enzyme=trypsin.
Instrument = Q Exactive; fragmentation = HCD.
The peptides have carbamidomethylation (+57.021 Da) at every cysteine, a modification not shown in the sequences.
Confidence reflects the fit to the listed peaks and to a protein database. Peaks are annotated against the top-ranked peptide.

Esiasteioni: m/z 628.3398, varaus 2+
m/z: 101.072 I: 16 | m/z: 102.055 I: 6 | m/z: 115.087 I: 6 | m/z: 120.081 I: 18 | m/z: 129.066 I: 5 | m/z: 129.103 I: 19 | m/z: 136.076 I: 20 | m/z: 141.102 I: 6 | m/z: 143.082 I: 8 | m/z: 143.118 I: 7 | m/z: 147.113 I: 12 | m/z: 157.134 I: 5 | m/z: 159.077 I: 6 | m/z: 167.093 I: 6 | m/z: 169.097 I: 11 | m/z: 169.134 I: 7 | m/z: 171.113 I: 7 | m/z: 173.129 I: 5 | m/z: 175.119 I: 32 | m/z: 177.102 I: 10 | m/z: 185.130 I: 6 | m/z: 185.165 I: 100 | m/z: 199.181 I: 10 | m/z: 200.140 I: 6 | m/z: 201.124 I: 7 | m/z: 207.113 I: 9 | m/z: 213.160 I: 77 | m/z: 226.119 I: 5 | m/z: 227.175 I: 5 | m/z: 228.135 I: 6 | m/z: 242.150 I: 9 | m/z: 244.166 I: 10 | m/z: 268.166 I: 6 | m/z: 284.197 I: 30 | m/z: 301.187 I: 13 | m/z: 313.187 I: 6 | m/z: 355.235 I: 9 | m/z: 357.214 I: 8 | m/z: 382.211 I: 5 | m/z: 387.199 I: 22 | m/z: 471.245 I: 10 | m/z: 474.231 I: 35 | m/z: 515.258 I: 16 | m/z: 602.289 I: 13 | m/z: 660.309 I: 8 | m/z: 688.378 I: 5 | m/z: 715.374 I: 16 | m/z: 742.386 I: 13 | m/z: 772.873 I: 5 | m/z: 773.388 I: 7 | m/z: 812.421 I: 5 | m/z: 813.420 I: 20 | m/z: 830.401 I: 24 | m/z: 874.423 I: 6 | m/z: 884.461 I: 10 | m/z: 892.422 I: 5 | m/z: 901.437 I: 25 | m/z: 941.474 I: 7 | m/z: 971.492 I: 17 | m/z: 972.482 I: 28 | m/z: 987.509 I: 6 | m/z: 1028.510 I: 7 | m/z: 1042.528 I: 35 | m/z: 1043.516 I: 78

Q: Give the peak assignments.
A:
y1 +R	175.119
y4 +PSD	474.231
y5 +Q	602.289
y6 +L	715.374
y7 +D	830.401
y8 +A	901.437
y9 +A	972.482
y10 +A	1043.516
b2 +IV	213.160
b3 +A	284.197
b4 +A	355.235
a2	185.165
int. AA-CO	115.087
int. AA	143.082
int. VA-CO	143.118
int. VA	171.113
int. QP	226.119
int. LQ	242.150
int. VAAA	313.187
imm(Q)	101.072

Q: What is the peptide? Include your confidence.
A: IVAAADLQPSDR (near certain, 99%)

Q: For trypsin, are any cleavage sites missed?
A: It has none.

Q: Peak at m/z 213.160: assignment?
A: The ion b2 gives the peak at m/z 213.160; it corresponds to the first 2 residues (IV), charge 1+.

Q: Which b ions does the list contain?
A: b2, b3 and b4.

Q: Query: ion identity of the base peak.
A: m/z 185.165 is labelled a2, which refers to the first 2 residues (IV), charge 1+, minus CO.